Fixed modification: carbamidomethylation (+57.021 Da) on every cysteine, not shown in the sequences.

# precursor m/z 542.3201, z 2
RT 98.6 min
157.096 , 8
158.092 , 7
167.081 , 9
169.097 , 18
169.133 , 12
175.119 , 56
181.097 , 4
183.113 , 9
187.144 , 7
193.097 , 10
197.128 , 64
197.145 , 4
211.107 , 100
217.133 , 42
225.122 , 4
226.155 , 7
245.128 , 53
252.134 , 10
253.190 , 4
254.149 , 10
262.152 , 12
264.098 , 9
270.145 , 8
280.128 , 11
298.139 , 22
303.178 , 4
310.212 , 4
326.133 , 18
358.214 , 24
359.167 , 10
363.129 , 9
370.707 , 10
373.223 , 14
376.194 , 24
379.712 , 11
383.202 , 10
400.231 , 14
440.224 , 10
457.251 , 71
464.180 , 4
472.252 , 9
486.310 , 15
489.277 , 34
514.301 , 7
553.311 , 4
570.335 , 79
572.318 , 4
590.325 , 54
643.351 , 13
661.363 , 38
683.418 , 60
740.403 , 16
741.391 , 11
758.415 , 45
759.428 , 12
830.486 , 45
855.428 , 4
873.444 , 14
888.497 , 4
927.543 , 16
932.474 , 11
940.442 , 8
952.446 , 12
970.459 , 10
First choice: [+27.9949]-KPFLLGPQR, 0.65; or K[+27.9949]PFLLGPQR, 0.25
The peaks do not settle the modification site.
Organism: Mus musculus
Assigned peaks (top candidate): 175.119 is y1; 303.178 is y2; 400.231 is y3; 457.251 is y4; 570.335 is y5; 683.418 is y6; 830.486 is y7; 927.543 is y8; 157.096 is b1; 254.149 is b2; 514.301 is b4; 158.092 is y1-NH3; 440.224 is y4-NH3; 553.311 is y5-NH3; 226.155 is a2; 373.223 is a3; 486.310 is a4; 358.214 is internal-PFL

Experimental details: Species of origin: Mus musculus. The digest was prepared with trypsin. Tandem mass spectra were obtained on Q Exactive by means of HCD fragmentation.